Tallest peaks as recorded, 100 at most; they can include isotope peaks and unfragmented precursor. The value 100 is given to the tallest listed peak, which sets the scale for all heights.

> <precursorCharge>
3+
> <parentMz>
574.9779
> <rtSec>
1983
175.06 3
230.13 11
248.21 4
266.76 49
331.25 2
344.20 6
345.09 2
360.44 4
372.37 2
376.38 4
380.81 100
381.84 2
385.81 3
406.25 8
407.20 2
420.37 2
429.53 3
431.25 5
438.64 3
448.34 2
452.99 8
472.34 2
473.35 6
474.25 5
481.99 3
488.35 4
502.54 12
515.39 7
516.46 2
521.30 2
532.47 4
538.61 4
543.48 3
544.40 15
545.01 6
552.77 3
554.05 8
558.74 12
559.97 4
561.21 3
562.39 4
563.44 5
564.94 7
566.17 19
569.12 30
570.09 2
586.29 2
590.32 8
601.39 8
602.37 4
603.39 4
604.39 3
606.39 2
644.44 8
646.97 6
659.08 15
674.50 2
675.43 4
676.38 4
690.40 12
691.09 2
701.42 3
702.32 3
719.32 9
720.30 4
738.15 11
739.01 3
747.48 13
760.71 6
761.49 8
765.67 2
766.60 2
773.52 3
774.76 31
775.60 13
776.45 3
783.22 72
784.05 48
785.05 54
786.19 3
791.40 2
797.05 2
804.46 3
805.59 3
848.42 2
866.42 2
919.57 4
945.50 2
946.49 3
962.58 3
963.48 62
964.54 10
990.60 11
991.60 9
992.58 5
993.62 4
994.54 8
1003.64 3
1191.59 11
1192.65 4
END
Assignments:
* 175.06 = y(1)
* 266.76 = y(2)^2
* 344.20 = b(1)
* 380.81 = y(4)^2 or b(5)^2
* 431.25 = b(2)
* 532.47 = y(2)
* 544.40 = b(3)
* 569.12 = precursor-H2O^3
* 590.32 = y(8)^2
* 601.39 = b(4)
* 602.37 = b(4) iso1
* 646.97 = y(9)^2
* 690.40 = y(10)^2
* 761.49 = b(5)
* 774.76 = b(10)^2
* 848.42 = b(6)
* 962.58 = y(6)
* 963.48 = b(7)
* 964.54 = b(7) iso1
* 1191.59 = b(9)
* 1192.65 = b(9) iso1
Interpretation: (tmt)-NSIGC(cam)SDVEK(tmt)R
Reliability: 99%
Mods: a TMT 6/10/11-plex tag on the N-terminus, carbamidomethylation on C5 and a TMT 6/10/11-plex tag on K10; Formula: C65[13C]8H125N19[15N]2O24S; Calculated monoisotopic mass: 1721.9136 Da; Explained intensity: 41%; Bond coverage: 9 of 10; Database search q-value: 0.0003; From protein: PAX3- and PAX7-binding protein 1 (PAXBP1, Q9Y5B6); Location: 866-876

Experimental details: This sample is of Homo sapiens origin. Sample conditions: fraction: 18. The protease used was trypsin. MS2 spectra: CID, acquired on Orbitrap Fusion Lumos. Fragment m/z values are accurate only to about 0.5.